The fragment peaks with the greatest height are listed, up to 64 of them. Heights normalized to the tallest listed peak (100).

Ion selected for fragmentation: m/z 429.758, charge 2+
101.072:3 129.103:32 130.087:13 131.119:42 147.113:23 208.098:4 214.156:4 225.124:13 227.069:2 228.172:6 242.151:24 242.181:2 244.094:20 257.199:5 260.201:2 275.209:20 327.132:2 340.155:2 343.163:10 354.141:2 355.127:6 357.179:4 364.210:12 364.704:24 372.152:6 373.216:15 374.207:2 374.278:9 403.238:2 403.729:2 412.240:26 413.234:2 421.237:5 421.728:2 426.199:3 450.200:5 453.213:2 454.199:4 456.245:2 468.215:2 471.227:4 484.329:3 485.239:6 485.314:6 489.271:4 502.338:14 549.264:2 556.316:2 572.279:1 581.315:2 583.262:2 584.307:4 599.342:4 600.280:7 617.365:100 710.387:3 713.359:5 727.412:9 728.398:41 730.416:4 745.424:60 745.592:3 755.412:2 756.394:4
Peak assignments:
* 147.113 = y(1) +K
* 275.209 = y(2) +K
* 374.278 = y(3) +V
* 502.338 = y(4) +Q
* 617.365 = y(5) +D
* 745.424 = y(6) +Q
* 373.216 = y(6)++
* 242.151 = b(2) +LQ
* 357.179 = b(3) +D
* 485.239 = b(4) +Q
* 584.307 = b(5) +V
* 129.103 = y(1)-H2O
* 130.087 = y(1)-NH3
* 257.199 = y(2)-H2O
* 484.329 = y(4)-H2O
* 485.314 = y(4)-NH3
* 727.412 = y(6)-H2O
* 728.398 = y(6)-NH3
* 364.210 = y(6)-H2O++
* 364.704 = y(6)-NH3++
* 225.124 = b(2)-NH3
* 340.155 = b(3)-NH3
* 468.215 = b(4)-NH3
* 214.156 = a(2)
* 556.316 = a(5)
* 228.172 = internal VK
* 244.094 = internal QD
* 343.163 = internal DQV
* 372.152 = internal QDQ
* 101.072 = immonium Q
Hits:
* LQDQVKK - firm, 99%
Chemical formula: C37H67N11O12
Theoretical neutral mass: 857.4971 Da
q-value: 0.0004
Residues the ladder does not order: none

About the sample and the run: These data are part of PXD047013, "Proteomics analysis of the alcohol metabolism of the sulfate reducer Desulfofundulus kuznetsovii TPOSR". The sample was obtained from Desulfofundulus sp. TPOSR. Conditions of this sample: strain: TPOSR (DSM 110707); genome: GCF_011393055.1; material: cells; treatment: lactate (20 mM) as electron donor; time: mid-exponential phase. Digested with trypsin. MS2 spectra: HCD, acquired on Orbitrap Exploris 480.